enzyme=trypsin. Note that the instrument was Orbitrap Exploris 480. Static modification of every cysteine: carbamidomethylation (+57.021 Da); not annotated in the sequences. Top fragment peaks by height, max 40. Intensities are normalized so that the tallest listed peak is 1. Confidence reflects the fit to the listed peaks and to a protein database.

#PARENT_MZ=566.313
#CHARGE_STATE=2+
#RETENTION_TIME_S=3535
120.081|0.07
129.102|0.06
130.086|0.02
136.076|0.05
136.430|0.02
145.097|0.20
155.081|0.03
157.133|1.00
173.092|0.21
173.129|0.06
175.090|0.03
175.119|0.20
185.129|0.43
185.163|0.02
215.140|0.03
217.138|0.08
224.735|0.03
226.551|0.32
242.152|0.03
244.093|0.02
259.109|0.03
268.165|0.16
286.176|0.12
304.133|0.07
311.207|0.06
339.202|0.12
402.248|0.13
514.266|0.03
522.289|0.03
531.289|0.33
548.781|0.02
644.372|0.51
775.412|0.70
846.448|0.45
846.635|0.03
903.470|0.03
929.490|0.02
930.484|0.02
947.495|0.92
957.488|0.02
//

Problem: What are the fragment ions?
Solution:
- y1, 175.119
- y3, 402.248
- y4, 531.289
- y5, 644.372
- y6, 775.412
- y7, 846.448
- y8, 947.495
- b2, 185.129
- b3, 286.176
- y4-NH3, 514.266
- y8-H2O, 929.490
- b3-H2O, 268.165
- b4-H2O, 339.202
- a2, 157.133
- int. TA-CO, 145.097
- int. TA-H2O, 155.081
- int. TA, 173.092
- int. IT, 215.140
- int. EN, 244.093
- int. TAM, 304.133

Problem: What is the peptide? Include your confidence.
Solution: {"AITAMIENIR": "99%"}

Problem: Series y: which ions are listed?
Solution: y1, y3, y4, y5, y6, y7 and y8.

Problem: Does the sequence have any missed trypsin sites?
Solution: No missed cleavages.

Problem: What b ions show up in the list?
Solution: b2 and b3.

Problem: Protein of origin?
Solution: NAD-binding protein (FOMPIDRAFT_161248, S8EHP8, Fomitopsis schrenkii), residues 211 to 220.